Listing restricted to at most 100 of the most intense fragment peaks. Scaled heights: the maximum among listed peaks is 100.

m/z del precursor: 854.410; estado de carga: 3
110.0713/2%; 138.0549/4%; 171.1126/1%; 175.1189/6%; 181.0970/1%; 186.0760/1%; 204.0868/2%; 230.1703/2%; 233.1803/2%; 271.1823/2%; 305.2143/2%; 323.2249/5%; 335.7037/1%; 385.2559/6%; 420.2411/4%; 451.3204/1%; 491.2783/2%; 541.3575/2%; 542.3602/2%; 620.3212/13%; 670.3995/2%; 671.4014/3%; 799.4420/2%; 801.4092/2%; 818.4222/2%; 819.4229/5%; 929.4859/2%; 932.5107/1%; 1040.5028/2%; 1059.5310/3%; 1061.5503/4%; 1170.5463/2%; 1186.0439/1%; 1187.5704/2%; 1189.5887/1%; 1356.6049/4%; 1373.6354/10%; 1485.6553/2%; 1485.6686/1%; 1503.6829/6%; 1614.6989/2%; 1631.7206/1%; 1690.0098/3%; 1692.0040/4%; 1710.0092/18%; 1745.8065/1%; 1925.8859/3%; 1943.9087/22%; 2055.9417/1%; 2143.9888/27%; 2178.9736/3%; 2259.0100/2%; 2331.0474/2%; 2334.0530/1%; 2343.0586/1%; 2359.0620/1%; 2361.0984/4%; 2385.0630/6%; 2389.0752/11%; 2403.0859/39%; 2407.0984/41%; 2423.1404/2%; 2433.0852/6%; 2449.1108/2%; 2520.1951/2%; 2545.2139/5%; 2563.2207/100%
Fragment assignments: 175.1189 -> y1, 271.1823 -> y4++, 305.2143 -> tag ion, 335.7037 -> y5++, 385.2559 -> y3, 420.2411 -> b1, 491.2783 -> b2, 541.3575 -> y4, 620.3212 -> b3, 670.3995 -> y5, 799.4420 -> y6, 818.4222 -> b5, 1040.5028 -> y8-NH3, 1189.5887 -> b8
Top hit: [+304.2071]-DAEPTLEEGEEEEEERPLR
Conf.: probable, 90%
Chemical formula: C100[13C]7H170N26[15N]2O44 | Protein match: Sosondowah ankyrin repeat domain family member C (Sowahc, A0A8I5ZZT6) | Location: 482-500

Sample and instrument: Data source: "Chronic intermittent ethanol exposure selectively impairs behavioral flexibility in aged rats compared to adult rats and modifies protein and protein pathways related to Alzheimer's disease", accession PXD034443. Sample origin: Rattus norvegicus. The enzyme used for digestion was trypsin. The experiment used Q Exactive HF as its mass spectrometer.